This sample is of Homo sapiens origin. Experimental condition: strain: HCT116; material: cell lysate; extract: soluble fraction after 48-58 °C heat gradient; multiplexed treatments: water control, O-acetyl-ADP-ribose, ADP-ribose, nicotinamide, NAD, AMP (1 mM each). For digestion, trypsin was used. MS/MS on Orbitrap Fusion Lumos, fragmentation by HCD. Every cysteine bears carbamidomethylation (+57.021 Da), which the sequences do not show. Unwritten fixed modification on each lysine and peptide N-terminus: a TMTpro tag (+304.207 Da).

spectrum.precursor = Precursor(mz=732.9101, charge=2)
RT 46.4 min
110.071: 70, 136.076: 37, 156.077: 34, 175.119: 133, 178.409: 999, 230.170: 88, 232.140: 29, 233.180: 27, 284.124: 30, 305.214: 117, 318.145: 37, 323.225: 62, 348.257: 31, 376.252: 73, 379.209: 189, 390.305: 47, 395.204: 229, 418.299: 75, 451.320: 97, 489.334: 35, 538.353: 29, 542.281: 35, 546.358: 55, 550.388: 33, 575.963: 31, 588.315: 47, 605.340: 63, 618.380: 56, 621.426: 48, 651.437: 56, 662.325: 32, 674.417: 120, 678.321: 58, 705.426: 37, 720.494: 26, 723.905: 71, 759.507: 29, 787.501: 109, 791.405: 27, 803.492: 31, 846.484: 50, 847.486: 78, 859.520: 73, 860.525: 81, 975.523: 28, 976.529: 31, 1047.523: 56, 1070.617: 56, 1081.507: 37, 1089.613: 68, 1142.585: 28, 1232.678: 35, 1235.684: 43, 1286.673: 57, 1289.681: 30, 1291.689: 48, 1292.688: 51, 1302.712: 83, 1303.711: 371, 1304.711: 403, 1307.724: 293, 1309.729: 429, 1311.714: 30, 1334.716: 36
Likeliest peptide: LQQLP[+15.9949]ADFGR, 35%
Fragment assignments: 175.119 y1; 232.140 y2; 305.214 whole tag; 379.209 y3; 390.305 a1; 418.299 b1; 546.358 b2; 674.417 b3; 678.321 y6; 723.905 precursor-18^2; 759.507 a4; 787.501 b4; 791.405 y7; 1047.523 y9